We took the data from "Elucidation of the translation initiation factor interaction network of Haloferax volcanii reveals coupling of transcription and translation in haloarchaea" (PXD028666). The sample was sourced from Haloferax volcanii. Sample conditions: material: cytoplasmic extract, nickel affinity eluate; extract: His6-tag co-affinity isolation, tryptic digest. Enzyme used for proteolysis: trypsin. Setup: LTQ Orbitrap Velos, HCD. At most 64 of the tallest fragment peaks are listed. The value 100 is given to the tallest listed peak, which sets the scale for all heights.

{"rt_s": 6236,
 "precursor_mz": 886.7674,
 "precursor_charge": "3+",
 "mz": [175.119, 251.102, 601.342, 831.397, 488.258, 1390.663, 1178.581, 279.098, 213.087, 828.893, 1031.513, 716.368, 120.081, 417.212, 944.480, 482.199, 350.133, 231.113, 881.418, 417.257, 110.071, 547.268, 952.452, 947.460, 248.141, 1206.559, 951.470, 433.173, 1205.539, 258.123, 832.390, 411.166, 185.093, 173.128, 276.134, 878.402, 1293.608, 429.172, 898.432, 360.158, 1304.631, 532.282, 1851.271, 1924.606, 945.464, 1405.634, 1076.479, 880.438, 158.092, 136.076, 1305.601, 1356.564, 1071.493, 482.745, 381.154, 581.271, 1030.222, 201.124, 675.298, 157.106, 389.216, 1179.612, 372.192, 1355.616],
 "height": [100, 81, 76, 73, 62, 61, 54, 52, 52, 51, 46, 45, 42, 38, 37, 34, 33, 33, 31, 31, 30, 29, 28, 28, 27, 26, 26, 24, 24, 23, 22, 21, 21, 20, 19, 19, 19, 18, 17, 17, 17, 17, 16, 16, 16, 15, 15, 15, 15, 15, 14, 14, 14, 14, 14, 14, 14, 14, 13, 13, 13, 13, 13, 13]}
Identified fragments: Imm-H = 110.071 | Imm-F = 120.081 | y1-NH3 = 158.092 | VT-CO internal = 173.128 | y1 = 175.119 | PD-CO internal = 185.093 | VT internal = 201.124 | PD internal = 213.087 | a2 = 248.141 | b2-H2O = 258.123 | b2 = 276.134 | DFS internal = 350.133 | PDF internal = 360.158 | b3-NH3 = 372.192 | GHDA internal = 381.154 | b3 = 389.216 | y6 = 488.258 | y7 = 601.342 | PDFSLD internal = 675.298 | y8 = 716.368 | y9 = 831.397 | b8-H2O = 880.438 | b8-NH3 = 881.418 | y10 = 944.480 | b9-H2O = 951.470 | b9-NH3 = 952.452 | y11 = 1031.513 | y12 = 1178.581 | y13 = 1293.608 | y14 = 1390.663
Possible peptides:
1. QFIVTGHDAPTTPDFSLDDIAGGAGR - 99%
Calculated mass: 2657.2722 Da
Bonds covered: 12 of 25
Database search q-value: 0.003
Protein's organism: Haloferax volcanii
Measured neutral mass: 2657.280 Da